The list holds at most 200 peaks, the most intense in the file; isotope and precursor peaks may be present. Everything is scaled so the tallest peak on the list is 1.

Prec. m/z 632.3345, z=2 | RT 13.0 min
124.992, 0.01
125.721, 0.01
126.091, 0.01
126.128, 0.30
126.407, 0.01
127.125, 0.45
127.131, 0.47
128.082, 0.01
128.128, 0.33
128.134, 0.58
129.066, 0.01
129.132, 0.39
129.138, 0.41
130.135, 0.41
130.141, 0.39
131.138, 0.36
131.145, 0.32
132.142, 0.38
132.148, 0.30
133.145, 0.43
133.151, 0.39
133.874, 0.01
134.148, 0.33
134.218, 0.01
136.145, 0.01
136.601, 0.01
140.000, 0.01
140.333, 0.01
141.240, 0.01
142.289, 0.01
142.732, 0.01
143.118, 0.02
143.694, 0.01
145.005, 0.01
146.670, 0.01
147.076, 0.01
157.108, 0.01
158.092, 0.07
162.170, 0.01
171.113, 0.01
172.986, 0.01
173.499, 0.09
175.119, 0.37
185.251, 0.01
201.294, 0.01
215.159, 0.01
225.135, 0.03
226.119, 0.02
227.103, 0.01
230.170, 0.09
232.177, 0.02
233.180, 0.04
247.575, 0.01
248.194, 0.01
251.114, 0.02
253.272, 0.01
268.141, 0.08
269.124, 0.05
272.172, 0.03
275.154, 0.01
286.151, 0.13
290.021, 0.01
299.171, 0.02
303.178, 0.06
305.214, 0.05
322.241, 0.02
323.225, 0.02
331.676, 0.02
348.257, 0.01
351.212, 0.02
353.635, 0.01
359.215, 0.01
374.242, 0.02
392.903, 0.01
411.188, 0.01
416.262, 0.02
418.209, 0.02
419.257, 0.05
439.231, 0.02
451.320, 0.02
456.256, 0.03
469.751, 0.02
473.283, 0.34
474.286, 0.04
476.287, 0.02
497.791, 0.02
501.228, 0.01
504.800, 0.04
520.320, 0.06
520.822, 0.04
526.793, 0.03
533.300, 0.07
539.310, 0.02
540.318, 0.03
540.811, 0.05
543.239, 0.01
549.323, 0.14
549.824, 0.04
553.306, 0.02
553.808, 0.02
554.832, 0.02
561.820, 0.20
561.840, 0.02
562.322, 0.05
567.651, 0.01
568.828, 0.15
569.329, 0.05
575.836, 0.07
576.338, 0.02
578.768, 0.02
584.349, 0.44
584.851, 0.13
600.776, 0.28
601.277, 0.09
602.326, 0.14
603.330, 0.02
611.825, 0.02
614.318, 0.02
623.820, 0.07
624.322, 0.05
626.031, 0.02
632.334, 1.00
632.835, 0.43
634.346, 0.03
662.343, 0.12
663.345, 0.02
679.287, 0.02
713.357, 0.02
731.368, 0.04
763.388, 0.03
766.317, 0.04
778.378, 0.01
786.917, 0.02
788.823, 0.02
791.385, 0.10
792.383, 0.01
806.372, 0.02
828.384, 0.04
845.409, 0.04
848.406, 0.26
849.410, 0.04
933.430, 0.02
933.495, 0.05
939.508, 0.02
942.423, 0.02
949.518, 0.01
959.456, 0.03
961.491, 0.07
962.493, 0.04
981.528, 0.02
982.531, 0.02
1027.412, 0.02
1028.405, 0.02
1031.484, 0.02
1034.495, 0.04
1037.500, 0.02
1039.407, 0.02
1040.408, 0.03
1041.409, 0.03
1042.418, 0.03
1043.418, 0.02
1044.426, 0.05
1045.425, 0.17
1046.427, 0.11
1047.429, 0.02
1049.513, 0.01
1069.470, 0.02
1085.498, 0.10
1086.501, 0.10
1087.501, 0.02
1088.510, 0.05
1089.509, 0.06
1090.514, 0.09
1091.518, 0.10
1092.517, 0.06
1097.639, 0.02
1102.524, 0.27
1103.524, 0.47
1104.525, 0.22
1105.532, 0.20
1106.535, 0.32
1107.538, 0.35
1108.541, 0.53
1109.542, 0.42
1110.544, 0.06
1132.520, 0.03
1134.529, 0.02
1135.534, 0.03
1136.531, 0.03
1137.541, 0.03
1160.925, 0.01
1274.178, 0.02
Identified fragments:
- 175.119: y1
- 303.178: y2
- 416.262: y3
- 473.283: y4
- 602.326: y5
- 731.368: y6
- 845.409: y7
- 419.257: b1
- 533.300: b2
- 662.343: b3
- 791.385: b4
- 848.406: b5
- 961.491: b6
- 157.108: y1-H2O
- 158.092: y1-NH3
- 286.151: y2-NH3
- 456.256: y4-NH3
- 713.357: y6-H2O
- 828.384: y7-NH3
- 634.346: a3
- 763.388: a4
- 933.495: a6
- 623.820: p-NH3^2+
- 632.334: p^2+
- 299.171: internal GIQ
- 305.214: intact tag
- 126.128: tag reporter
- 127.125: tag reporter
- 127.131: tag reporter
- 128.128: tag reporter
- 128.134: tag reporter
- 129.132: tag reporter
- 129.138: tag reporter
- 130.135: tag reporter
- 130.141: tag reporter
- 131.138: tag reporter
- 131.145: tag reporter
- 132.142: tag reporter
- 132.148: tag reporter
- 133.145: tag reporter
- 133.151: tag reporter
- 134.148: tag reporter
- 474.286: y4 isotope
- 603.330: y5 isotope
- 624.322: p-NH3^2+ isotope
- 632.835: p^2+ isotope
- 663.345: b3 isotope
- 792.383: b4 isotope
- 849.410: b5 isotope
- 962.493: b6 isotope
Call: [TMTpro]-NNEEGIQR (very high, 99%)
PTMs: a TMTpro tag on the N-terminus | Formula: C45[13C]7H87N15[15N]2O19 | Calculated monoisotopic mass: 1262.6540 Da | Error: +0.4 ppm | Backbone bonds with an ion: 7 of 7 | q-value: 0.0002 | Source protein: Glutamate receptor ionotropic, kainate 3 (Grik3, P42264) | Location: 721-728 | Taxon: Rattus norvegicus

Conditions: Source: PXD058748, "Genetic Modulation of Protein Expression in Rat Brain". Origin (species): Rattus norvegicus. Conditions of this sample: material: whole brain. For digestion, trypsin was used. Mass spectrometer Orbitrap Fusion, fragmentation HCD.